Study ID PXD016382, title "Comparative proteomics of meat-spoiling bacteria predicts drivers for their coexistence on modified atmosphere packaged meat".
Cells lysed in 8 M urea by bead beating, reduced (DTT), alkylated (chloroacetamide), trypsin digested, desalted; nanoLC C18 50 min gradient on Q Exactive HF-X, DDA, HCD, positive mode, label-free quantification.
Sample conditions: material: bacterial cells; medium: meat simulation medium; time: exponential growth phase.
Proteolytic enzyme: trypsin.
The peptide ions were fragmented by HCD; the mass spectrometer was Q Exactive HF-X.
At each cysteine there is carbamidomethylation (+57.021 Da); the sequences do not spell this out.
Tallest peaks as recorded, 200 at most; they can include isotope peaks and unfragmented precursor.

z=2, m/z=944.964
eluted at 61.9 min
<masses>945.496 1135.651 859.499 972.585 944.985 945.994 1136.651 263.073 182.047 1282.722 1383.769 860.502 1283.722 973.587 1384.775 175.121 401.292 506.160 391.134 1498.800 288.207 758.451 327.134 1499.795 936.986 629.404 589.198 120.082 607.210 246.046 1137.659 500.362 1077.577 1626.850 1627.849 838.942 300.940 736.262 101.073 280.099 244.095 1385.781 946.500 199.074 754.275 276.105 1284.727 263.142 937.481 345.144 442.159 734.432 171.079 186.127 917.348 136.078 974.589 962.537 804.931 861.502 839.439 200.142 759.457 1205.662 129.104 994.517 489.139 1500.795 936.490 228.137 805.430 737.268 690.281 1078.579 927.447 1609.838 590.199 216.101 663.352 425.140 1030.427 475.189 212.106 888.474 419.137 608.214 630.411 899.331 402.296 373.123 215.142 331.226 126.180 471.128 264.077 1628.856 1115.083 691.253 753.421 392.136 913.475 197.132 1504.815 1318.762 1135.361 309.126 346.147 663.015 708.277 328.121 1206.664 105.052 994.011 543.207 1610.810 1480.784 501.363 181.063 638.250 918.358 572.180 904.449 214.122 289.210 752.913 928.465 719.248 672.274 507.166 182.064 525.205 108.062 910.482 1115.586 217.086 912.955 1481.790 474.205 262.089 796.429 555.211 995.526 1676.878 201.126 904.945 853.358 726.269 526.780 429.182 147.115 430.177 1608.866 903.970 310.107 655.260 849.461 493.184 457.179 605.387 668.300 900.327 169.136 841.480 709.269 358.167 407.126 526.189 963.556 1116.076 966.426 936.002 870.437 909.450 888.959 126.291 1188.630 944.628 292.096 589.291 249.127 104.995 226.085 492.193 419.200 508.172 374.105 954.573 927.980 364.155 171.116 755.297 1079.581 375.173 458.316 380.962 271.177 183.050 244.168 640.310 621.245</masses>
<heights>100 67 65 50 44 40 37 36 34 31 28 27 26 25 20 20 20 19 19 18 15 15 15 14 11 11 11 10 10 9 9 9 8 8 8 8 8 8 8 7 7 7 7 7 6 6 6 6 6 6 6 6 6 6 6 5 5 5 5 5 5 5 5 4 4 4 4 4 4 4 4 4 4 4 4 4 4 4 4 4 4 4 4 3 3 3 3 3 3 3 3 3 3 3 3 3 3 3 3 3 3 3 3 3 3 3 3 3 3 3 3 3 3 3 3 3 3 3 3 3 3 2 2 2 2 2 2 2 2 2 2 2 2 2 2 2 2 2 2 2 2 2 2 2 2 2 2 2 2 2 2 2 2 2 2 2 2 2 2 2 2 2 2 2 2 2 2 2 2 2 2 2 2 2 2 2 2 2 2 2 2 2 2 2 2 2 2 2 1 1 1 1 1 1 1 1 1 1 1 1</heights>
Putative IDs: {"DM(+15.99)QDTFYITEEVLLR": "99%"}
Molecular formula: C83H129N19O29S; Explained intensity: 59%; Source protein: Phenylalanine--tRNA ligase alpha subunit (pheS, A0AAW9K7Y8); Location: 156-170; Observed mass: 1887.913 Da; Order taken from the database: D1-M2
Marked peaks: 175.121 y1 +R, 288.207 y2 +L, 401.292 y3 +L, 500.362 y4 +V, 629.404 y5 +E, 758.451 y6 +E, 859.499 y7 +T, 972.585 y8 +I, 1135.651 y9 +Y, 1282.722 y10 +F, 1383.769 y11 +T, 1498.800 y12 +D, 1626.850 y13 +Q, 263.073 b2 +DM(+15.99), 391.134 b3 +Q, 506.160 b4 +D, 607.210 b5 +T, 754.275 b6 +F, 917.348 b7 +Y, 1030.427 b8 +I, 271.177 y2-NH3, 954.573 y8-H2O, 1480.784 y12-H2O, 1609.838 y13-NH3, 804.931 y13-H2O^2+, 199.074 b2-CH4SO, 327.134 b3-CH4SO, 373.123 b3-H2O, 374.105 b3-NH3, 442.159 b4-CH4SO, 489.139 b4-NH3, 589.198 b5-H2O, 690.281 b6-CH4SO, 899.331 b7-H2O, 197.132 int. IT-H2O, 215.142 int. IT, 216.101 int. QD-CO, 217.086 int. DT, 244.095 int. QD, 249.127 int. TF, 276.105 int. M(+15.99)Q, 345.144 int. QDT, 346.147 int. DTF-H2O, 358.167 int. EEV, 364.155 int. DTF, 101.073 Imm-Q, 120.082 Imm-F, 136.078 Imm-Y, 264.077 b2 isotope, 289.210 y2 isotope, 392.136 b3 isotope, 402.296 y3 isotope, 501.363 y4 isotope, 507.166 b4 isotope, 508.172 b4 2nd isotope, 590.199 b5-H2O isotope, 608.214 b5 isotope, 630.411 y5 isotope, 759.457 y6 isotope, 805.430 y13-H2O^2+ isotope, 860.502 y7 isotope, 861.502 y7 2nd isotope, 900.327 b7-H2O isotope, 918.358 b7 isotope, 973.587 y8 isotope, 974.589 y8 2nd isotope, 1136.651 y9 isotope, 1137.659 y9 2nd isotope, 1283.722 y10 isotope, 1284.727 y10 2nd isotope, 1384.775 y11 isotope, 1385.781 y11 2nd isotope, 1481.790 y12-H2O isotope, 1499.795 y12 isotope, 1500.795 y12 2nd isotope, 1627.849 y13 isotope, 1628.856 y13 2nd isotope